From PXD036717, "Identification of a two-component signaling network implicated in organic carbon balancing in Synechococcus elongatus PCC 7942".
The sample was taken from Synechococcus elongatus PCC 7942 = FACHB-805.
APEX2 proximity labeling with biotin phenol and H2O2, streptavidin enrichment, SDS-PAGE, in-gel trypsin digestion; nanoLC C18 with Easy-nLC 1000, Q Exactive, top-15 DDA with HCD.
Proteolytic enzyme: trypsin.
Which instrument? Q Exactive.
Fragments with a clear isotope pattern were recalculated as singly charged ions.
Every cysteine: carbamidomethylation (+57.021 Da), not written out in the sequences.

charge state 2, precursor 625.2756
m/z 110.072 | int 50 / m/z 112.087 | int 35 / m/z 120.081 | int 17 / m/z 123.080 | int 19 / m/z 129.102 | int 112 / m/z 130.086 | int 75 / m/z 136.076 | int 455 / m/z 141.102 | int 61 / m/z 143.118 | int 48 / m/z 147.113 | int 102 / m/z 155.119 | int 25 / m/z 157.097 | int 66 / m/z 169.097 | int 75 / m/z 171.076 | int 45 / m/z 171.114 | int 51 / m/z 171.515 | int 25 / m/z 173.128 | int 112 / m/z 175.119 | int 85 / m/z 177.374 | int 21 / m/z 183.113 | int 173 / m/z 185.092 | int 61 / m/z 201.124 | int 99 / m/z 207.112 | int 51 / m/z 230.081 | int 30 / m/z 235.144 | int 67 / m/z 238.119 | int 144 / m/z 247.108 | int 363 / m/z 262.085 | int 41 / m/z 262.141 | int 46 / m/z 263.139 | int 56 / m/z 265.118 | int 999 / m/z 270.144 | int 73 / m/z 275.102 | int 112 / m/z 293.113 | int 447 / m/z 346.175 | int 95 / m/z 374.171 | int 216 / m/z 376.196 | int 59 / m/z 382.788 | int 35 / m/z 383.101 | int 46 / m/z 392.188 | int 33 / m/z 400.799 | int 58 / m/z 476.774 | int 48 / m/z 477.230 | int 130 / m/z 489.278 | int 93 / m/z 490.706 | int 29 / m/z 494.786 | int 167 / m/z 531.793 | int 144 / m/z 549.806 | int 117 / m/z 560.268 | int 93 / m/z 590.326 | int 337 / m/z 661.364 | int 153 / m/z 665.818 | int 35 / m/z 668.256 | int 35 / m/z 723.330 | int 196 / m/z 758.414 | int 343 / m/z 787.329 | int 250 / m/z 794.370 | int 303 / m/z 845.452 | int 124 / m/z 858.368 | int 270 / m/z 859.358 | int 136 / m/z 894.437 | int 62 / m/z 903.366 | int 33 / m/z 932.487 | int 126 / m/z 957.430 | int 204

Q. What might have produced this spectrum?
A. EYVAYM(ox)NTDK (99%)

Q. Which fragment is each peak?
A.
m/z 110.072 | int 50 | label n/a / m/z 112.087 | int 35 | label n/a / m/z 120.081 | int 17 | label n/a / m/z 123.080 | int 19 | label n/a / m/z 129.102 | int 112 | label y1-18 / m/z 130.086 | int 75 | label y1-17 / m/z 136.076 | int 455 | label imm(Y) / m/z 141.102 | int 61 | label n/a / m/z 143.118 | int 48 | label internal-VA-28 / m/z 147.113 | int 102 | label y1 / m/z 155.119 | int 25 | label n/a / m/z 157.097 | int 66 | label n/a / m/z 169.097 | int 75 | label n/a / m/z 171.076 | int 45 | label n/a / m/z 171.114 | int 51 | label internal-VA / m/z 171.515 | int 25 | label n/a / m/z 173.128 | int 112 | label n/a / m/z 175.119 | int 85 | label n/a / m/z 177.374 | int 21 | label n/a / m/z 183.113 | int 173 | label n/a / m/z 185.092 | int 61 | label n/a / m/z 201.124 | int 99 | label n/a / m/z 207.112 | int 51 | label n/a / m/z 230.081 | int 30 | label n/a / m/z 235.144 | int 67 | label internal-YV-28 / m/z 238.119 | int 144 | label n/a / m/z 247.108 | int 363 | label n/a / m/z 262.085 | int 41 | label internal-M(ox)N / m/z 262.141 | int 46 | label y2 / m/z 263.139 | int 56 | label internal-YV / m/z 265.118 | int 999 | label a2 / m/z 270.144 | int 73 | label n/a / m/z 275.102 | int 112 | label b2-18 / m/z 293.113 | int 447 | label b2 / m/z 346.175 | int 95 | label n/a / m/z 374.171 | int 216 | label b3-18 / m/z 376.196 | int 59 | label n/a / m/z 382.788 | int 35 | label n/a / m/z 383.101 | int 46 | label n/a / m/z 392.188 | int 33 | label n/a / m/z 400.799 | int 58 | label n/a / m/z 476.774 | int 48 | label n/a / m/z 477.230 | int 130 | label y4 / m/z 489.278 | int 93 | label n/a / m/z 490.706 | int 29 | label n/a / m/z 494.786 | int 167 | label n/a / m/z 531.793 | int 144 | label n/a / m/z 549.806 | int 117 | label n/a / m/z 560.268 | int 93 | label y5-64 / m/z 590.326 | int 337 | label n/a / m/z 661.364 | int 153 | label n/a / m/z 665.818 | int 35 | label n/a / m/z 668.256 | int 35 | label n/a / m/z 723.330 | int 196 | label y6-64 / m/z 758.414 | int 343 | label n/a / m/z 787.329 | int 250 | label y6 / m/z 794.370 | int 303 | label y7-64 / m/z 845.452 | int 124 | label n/a / m/z 858.368 | int 270 | label y7 / m/z 859.358 | int 136 | label n/a / m/z 894.437 | int 62 | label n/a / m/z 903.366 | int 33 | label n/a / m/z 932.487 | int 126 | label n/a / m/z 957.430 | int 204 | label y8

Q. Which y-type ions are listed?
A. y1, y2, y4, y6, y7 and y8.

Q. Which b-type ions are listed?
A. b2.

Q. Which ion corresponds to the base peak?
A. For m/z 265.118, the assignment is a2: the first 2 residues (EY), charge 1+, minus CO.